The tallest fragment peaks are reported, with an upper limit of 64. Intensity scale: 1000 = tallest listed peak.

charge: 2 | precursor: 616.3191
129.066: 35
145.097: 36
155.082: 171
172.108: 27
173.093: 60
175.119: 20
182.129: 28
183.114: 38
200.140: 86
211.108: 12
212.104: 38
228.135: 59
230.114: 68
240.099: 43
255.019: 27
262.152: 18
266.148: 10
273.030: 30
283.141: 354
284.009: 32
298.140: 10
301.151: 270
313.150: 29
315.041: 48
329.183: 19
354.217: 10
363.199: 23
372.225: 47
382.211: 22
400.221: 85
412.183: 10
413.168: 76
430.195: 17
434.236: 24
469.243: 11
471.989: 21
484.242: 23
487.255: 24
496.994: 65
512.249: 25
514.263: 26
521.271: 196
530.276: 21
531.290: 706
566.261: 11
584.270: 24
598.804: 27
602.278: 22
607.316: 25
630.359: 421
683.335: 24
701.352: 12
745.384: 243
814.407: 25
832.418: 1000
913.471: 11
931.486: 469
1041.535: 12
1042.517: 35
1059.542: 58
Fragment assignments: 175.12 -> y1, 262.15 -> y2, 363.20 -> y3, 434.24 -> y4, 531.29 -> y5, 630.36 -> y6, 745.38 -> y7, 832.42 -> y8, 931.49 -> y9, 1059.54 -> y10, 530.28 -> y10++, 173.09 -> b2, 301.15 -> b3, 400.22 -> b4, 487.26 -> b5, 602.28 -> b6, 701.35 -> b7, 514.26 -> y5-NH3, 814.41 -> y8-H2O, 913.47 -> y9-H2O, 1041.54 -> y10-H2O, 1042.52 -> y10-NH3, 521.27 -> y10-H2O++, 155.08 -> b2-H2O, 283.14 -> b3-H2O, 382.21 -> b4-H2O, 469.24 -> b5-H2O, 584.27 -> b6-H2O, 683.34 -> b7-H2O, 145.10 -> a2, 372.23 -> a4, 607.32 -> precursor-H2O++, 200.14 -> int(QV-CO), 212.10 -> int(TQ-H2O), 228.14 -> int(QV), 230.11 -> int(TQ), 329.18 -> int(TQV), 430.20 -> int(QVSD)
Sequence: ATQVSDVPATSR (very strong, 99%)
Modified residues: none; Monoisotopic mass: 1230.6204 Da; Intensity explained: 88%; Source protein: Coiled-coil domain-containing protein 22 (CCDC22, O60826); Location: 309-320; Protein's organism: Homo sapiens

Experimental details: The sample was taken from Homo sapiens. The fragmentation method was HCD.